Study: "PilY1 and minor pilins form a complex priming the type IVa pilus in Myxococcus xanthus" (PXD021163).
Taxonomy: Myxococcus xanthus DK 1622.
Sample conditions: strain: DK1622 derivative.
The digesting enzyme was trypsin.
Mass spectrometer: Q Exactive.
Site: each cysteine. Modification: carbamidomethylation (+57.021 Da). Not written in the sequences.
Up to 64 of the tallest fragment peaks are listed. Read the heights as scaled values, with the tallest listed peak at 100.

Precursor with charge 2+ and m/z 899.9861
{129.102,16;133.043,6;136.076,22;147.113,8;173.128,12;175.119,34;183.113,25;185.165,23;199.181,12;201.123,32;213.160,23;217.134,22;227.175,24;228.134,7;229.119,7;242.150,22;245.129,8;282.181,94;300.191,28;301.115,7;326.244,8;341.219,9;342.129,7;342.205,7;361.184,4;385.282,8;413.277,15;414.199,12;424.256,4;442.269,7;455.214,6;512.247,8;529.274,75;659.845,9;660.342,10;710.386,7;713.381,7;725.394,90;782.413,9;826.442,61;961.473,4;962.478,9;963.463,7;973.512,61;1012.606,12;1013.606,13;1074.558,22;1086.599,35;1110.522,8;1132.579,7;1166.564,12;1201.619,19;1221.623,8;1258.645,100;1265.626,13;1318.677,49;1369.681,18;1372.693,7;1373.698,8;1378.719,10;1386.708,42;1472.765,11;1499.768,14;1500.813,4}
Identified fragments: [(175.119, "y_1 +R"), (361.184, "y_3 +GE"), (529.274, "y_5 +PA"), (725.394, "y_7 +PV"), (826.442, "y_8 +T"), (973.512, "y_9 +F"), (1086.599, "y_10 +L"), (1201.619, "y_11 +D"), (1258.645, "y_12 +G"), (1386.708, "y_13 +Q"), (201.123, "b_2 +VT"), (300.191, "b_3 +V"), (413.277, "b_4 +L"), (713.381, "b_7 +QGD"), (512.247, "y_5-NH3"), (1369.681, "y_13-NH3"), (183.113, "b_2-H2O"), (282.181, "b_3-H2O"), (173.128, "a_2"), (385.282, "a_4"), (185.165, "int. VL-CO"), (213.160, "int. VL"), (229.119, "int. DL"), (242.150, "int. LQ"), (301.115, "int. QGD"), (341.219, "int. VLQ"), (414.199, "int. LQGD"), (442.269, "int. TVLQ")]
Proposed sequence: VTVLQGDLFTPVPAGER
Match probability: 99%
Competing matches: none found
Mods: none
Molecular formula: C81H131N21O25
Theoretical neutral mass: 1797.9625 Da
Precursor mass error: -2.7 ppm
Bond coverage: 12 of 16
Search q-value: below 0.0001
Organism: Myxococcus xanthus
Measured neutral mass: 1797.958 Da
Stretches of unproven order: V1-T2, P11-V12, P13-A14, G15-E16